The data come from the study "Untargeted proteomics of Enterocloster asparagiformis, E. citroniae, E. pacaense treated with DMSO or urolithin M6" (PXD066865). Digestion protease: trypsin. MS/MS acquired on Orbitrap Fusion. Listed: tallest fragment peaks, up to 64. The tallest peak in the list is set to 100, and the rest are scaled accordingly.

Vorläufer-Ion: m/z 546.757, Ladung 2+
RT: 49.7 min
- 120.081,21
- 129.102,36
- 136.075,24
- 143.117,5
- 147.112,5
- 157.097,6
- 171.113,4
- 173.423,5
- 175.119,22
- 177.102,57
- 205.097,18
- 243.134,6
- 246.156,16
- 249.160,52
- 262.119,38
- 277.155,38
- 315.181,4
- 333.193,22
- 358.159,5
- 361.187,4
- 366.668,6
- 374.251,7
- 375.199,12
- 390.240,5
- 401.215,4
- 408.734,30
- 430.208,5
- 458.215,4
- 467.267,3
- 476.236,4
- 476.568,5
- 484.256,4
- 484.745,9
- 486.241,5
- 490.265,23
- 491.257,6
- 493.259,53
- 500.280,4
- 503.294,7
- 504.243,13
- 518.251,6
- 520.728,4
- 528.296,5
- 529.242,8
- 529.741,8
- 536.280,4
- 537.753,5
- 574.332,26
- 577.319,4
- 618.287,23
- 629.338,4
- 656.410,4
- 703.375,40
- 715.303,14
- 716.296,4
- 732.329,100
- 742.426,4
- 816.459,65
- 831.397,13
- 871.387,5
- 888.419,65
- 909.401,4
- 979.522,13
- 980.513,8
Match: GFGVNNEEAR
Confidence: 99%
Other possibilities: none close
Chemical formula: C45H69N15O17
Share of listed intensity explained: 49%
Bond coverage: 9 of 9
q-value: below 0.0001
Protein: TIM barrel protein (WMQ36_17170, A0ABV1DC27)
Location: 44-53
Protein's organism: Enterocloster hominis
Order taken from the database: none
Assigned peaks: immonium F (120.08), GV-CO internal (129.10), GV internal (157.10), y1 (175.12), a2 (177.10), b2 (205.10), y2 (246.16), b3 (262.12), a4 (333.19), y6-NH3++ (358.16), b4 (361.19), y6++ (366.67), y3 (375.20), y4 (504.24), y9++ (518.25), p-H2O++ (537.75), y5 (618.29), y6-NH3 (715.30), y6 (732.33), y7 (831.40), y8-NH3 (871.39), y8 (888.42)